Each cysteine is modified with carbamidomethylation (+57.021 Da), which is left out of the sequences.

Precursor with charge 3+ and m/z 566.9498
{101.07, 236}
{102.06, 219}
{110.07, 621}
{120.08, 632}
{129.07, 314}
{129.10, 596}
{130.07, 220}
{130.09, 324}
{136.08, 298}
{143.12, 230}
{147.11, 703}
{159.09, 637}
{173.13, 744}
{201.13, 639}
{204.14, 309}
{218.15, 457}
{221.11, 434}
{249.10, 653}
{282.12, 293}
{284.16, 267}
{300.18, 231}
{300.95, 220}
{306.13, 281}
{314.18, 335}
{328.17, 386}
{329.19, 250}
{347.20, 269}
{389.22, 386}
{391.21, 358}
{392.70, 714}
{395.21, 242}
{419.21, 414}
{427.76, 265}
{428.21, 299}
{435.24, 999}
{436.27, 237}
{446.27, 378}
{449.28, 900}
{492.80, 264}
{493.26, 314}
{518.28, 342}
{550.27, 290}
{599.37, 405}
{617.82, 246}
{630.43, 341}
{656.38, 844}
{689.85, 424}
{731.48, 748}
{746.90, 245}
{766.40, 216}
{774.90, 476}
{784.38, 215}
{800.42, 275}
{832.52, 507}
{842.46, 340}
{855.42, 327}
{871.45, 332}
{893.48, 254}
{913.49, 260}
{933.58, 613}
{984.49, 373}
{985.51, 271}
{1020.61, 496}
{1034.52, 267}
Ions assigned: y3 435.24, a2 173.13, b2 201.13, Imm-H 110.07, y7 871.45, Imm-Y 136.08, y4 550.27, y6 800.42, y8 1034.52, Imm-E 102.06, y13-H2O++ 784.38
Peptide matches:
#1 ISEATYYAHLDPYR (prob. 90%)
Modified residues: none | Theoretical neutral mass: 1697.8049 Da | Error: +13.3 ppm | Explained intensity: 19% | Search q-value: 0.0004 | Taxon: Carnobacterium divergens
Probable co-eluting peptide: LSTTTGSILIK/2 at m/z 567.35, with y1 147.11, y6 630.43, y7 731.48, y8 832.52, y9 933.58, y10 1020.61

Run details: Conditions of this sample: material: bacterial cells; medium: meat simulation medium; time: exponential growth phase. The protease used was trypsin. Acquisition: HCD on Q Exactive HF-X.